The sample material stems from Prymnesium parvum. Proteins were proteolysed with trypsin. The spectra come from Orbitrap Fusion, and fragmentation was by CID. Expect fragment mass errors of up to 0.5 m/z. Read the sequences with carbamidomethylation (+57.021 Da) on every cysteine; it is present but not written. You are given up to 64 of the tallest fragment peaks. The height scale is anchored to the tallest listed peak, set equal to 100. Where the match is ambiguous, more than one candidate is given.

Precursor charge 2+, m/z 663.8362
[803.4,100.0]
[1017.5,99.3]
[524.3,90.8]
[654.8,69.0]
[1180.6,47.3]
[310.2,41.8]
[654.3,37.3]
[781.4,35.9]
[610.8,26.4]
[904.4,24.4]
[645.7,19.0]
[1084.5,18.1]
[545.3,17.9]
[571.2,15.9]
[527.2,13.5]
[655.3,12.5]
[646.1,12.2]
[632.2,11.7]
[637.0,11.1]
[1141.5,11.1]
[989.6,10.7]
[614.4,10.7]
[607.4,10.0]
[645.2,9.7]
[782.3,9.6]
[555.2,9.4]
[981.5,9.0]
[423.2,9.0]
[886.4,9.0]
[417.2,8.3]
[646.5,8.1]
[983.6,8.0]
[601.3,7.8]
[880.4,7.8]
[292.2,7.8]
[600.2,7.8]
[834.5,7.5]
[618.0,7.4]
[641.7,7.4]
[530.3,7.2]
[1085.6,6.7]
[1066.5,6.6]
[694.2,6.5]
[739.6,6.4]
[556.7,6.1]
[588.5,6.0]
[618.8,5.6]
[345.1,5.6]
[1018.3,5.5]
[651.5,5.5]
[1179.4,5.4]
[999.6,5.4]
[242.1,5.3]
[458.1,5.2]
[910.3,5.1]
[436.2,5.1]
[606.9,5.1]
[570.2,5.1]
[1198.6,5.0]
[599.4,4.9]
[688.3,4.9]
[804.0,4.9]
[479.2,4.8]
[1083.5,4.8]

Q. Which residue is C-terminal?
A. Lysine, symbol K.

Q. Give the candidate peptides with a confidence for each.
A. RMEIASDTLYK
Confidence: near certain, 99%
Alternatives: -

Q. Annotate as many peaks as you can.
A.
  292.2 y2-18
  310.2 y2
  417.2 b3
  423.2 y3
  524.3 y4
  530.3 b4
  601.3 b5
  654.8 p-18^2
  688.3 b6
  803.4 b7
  886.4 b8-18
  904.4 b8
  989.6 a9
  999.6 b9-18
  1017.5 b9
  1180.6 b10

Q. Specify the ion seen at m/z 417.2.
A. m/z 417.2 represents b3, namely the first 3 residues (RME), charge 1+.